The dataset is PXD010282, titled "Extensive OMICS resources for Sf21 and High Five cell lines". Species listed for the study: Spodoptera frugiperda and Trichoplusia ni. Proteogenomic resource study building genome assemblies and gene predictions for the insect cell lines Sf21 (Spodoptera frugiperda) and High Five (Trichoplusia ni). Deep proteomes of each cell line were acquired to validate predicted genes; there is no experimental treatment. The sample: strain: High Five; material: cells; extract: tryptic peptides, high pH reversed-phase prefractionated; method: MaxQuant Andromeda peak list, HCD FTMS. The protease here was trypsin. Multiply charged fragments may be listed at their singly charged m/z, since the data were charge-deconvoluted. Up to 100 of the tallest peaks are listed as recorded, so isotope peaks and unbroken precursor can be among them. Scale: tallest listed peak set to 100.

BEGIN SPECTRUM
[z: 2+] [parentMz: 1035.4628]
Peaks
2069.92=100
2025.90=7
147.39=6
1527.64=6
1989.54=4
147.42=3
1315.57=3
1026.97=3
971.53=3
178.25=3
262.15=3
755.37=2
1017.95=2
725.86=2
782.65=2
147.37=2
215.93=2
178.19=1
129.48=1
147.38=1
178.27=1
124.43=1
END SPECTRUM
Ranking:
  STTPRPDNFNESTMTESR [0.60]
Explained peaks:
262.15,y2+ +SR
1315.57,y11+
1527.64,y13+ +PD
755.37,b7+
1026.97,precursor-NH3++
2069.92,precursor+